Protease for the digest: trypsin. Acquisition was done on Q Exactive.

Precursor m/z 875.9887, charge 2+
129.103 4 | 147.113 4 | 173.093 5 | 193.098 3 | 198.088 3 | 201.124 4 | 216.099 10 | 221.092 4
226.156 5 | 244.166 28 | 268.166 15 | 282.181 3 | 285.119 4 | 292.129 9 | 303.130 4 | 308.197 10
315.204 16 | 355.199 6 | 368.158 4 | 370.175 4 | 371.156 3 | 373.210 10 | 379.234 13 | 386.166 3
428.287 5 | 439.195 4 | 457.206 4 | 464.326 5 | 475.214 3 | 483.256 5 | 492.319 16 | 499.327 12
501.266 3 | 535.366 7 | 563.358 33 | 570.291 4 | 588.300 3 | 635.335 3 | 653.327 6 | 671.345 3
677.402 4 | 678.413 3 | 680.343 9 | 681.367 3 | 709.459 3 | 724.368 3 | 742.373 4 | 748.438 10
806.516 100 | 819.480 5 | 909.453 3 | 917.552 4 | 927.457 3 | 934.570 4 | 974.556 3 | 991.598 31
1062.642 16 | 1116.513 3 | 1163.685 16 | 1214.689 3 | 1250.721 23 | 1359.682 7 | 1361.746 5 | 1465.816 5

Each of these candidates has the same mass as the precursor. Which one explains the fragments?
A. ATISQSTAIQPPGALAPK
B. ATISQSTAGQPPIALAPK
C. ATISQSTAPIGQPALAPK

B = ATISQSTAGQPPIALAPK.

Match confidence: very strong
Ions assigned: y8+ 806.516; internal PPIALA 563.358; y10+ 991.598; y2+ 244.166; y13+ 1250.721; y11+ 1062.642; y12+ 1163.685; y3+ 315.204; internal PPIAL 492.319; b3-H2O+ 268.166; internal PPIA 379.234; y5+ 499.327; internal SQ 216.099; b4+ 373.210; internal PPI 308.197; b4-H2O+ 355.199; b2+ 173.093; y15+ 1465.816; y2-H2O+ 226.156; y4+ 428.287; y14-NH3+ 1361.746; b5-H2O+ 483.256; b8-H2O+ 742.373; y9+ 934.570; internal IS 201.124; y9-NH3+ 917.552; internal SQS 303.130; b6-H2O+ 570.291; y1-H2O+ 129.103; internal SQS-H2O 285.119; y1+ 147.113; b10-H2O+ 927.457; y7+ 709.459; internal PIA 282.181; y14-NH3++ 681.367; b5+ 501.266; b7-H2O+ 671.345; internal SQ-H2O 198.088; y10-NH3+ 974.556; b6+ 588.300